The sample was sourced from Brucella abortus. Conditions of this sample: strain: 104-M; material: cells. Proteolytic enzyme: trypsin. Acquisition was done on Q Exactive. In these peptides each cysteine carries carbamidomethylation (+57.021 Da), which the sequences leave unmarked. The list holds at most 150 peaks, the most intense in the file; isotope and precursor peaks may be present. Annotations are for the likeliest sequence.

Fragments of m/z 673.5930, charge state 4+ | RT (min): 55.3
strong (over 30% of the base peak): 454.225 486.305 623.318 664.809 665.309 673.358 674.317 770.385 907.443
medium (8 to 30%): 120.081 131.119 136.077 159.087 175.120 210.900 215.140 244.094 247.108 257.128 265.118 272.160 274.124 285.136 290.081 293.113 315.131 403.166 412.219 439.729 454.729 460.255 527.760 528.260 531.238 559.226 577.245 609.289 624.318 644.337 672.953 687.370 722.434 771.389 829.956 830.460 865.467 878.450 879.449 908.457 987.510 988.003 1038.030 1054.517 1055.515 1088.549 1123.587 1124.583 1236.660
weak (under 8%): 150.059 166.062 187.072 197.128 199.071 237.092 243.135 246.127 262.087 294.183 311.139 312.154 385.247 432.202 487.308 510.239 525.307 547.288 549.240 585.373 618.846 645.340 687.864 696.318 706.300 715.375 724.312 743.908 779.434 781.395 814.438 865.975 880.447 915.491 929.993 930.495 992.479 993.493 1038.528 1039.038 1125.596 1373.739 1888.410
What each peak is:
y1 +R 175.12
y4 +PTL 486.31
y5 +V 585.37
y6 +H 722.43
y11 1123.59
y12 +I 1236.66
y12++ 618.85
y13 +H 1373.74
y13++ 687.37
y14++ +L 743.91
y15++ +A 779.43
y16++ +T 829.96
y17++ +A 865.47
y18++ +E 929.99
y19++ +D 987.51
y20++ +T 1038.03
y21++ +T 1088.55
b2 +IC 274.12
b3 +E 403.17
a2 246.13
y4 isotope 487.31
y16++ isotope 830.46
y17++ isotope 865.98
y18++ isotope 930.50
y19++ isotope 988.00
y20++ isotope 1038.53
y20++ 2nd isotope 1039.04
y11 isotope 1124.58
y11 2nd isotope 1125.60
Ranked matches:
1) ICELTTDEATALHIGGTADHVPTLR (firm, 99%)
Calculated mass: 2690.3334 Da | Precursor mass error: +3.5 ppm | Bonds covered: 17 of 24 | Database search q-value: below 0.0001 | Stretches of unproven order: I1-C2, G15-D19, P22-L24